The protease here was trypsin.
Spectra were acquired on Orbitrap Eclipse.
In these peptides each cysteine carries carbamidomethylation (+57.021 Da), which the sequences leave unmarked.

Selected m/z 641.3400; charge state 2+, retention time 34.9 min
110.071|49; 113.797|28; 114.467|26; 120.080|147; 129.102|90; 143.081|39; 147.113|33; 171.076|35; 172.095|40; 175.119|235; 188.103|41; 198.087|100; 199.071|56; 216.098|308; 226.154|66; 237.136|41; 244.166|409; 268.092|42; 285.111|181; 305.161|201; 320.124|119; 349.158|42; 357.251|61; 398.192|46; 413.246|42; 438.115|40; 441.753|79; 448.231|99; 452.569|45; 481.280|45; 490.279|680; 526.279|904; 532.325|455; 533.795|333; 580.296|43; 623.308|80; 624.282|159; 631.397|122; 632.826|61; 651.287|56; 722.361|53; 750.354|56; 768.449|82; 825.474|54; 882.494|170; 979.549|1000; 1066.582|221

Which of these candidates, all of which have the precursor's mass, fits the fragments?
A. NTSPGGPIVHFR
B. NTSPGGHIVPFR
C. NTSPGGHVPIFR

Answer: C (NTSPGGHVPIFR). Tally of matched b and y ions: 11 for A, 13 for B and 15 for C.

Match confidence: firm, 99%
Explained peaks:
y9: 979.549
y9++: 490.279
y4: 532.325
y10++: 533.795
b2: 216.098
y1: 175.119
y10: 1066.582
y2-NH3: 305.161
y8: 882.494
imm F: 120.080
y5: 631.397
b2-H2O: 198.087
int PGGHV: 448.231
y6: 768.449
y8++: 441.753
parent-NH3++: 632.826
b8: 750.354
b2-NH3: 199.071
b7: 651.287
y7: 825.474
a8: 722.361
imm H: 110.071
y7++: 413.246
int HV: 237.136
a2: 188.103